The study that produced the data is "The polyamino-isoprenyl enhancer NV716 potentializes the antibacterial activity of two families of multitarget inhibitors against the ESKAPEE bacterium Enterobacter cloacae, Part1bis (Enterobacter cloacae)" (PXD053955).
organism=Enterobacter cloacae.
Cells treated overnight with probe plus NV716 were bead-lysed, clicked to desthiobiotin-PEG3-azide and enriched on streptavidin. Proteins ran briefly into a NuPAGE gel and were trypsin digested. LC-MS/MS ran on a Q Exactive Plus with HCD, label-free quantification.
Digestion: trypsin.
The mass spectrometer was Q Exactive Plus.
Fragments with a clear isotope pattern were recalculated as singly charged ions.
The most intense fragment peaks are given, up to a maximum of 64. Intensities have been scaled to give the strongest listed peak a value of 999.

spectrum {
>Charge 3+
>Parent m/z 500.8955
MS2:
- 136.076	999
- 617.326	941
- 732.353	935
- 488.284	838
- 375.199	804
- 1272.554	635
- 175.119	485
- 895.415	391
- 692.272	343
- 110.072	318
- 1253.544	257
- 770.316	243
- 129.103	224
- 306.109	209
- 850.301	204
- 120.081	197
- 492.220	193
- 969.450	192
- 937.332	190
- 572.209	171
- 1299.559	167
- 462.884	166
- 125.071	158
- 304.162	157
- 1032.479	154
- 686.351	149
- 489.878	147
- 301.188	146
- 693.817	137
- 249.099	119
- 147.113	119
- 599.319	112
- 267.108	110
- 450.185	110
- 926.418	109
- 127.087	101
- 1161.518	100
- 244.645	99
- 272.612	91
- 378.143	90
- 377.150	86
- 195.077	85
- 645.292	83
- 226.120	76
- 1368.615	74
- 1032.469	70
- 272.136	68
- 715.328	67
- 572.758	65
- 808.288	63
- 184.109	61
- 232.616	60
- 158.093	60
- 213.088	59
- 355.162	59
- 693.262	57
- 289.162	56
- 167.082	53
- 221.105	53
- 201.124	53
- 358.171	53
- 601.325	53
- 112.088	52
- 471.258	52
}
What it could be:
- NPQEHYN(deam)ELAER, probability 99%
PTMs: deamidation on N7
Chemical formula: C63H93N19O24
Mass error: +0.4 ppm
Explained intensity: 67%
Bonds covered: 11 of 11
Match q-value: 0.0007
Measured neutral mass: 1499.665 Da
Fragment matches: imm H 110.072, imm R-NH3 112.088, imm Y 136.076, y1-NH3+ 158.093, y1+ 175.119, a2+ 184.109, b2-NH3+ 195.077, int(PQ) 226.120, y4++ 244.645, int(EH-H2O) 249.099, int(EH) 267.108, y2+ 304.162, int(PQE) 355.162, y3-NH3+ 358.171, y3+ 375.199, y11+++ 462.884, y4-NH3+ 471.258, y4+ 488.284, int(PQEH) 492.220, y5-H2O+ 599.319, y5+ 617.326, y10++ 645.292, y11++ 693.817, y6-NH3+ 715.328, y6+ 732.353, int(PQEHYN(deam)) 770.316, y7+ 895.415, y8+ 1032.479, y9+ 1161.518, y10-NH3+ 1272.554, y11-H2O+ 1368.615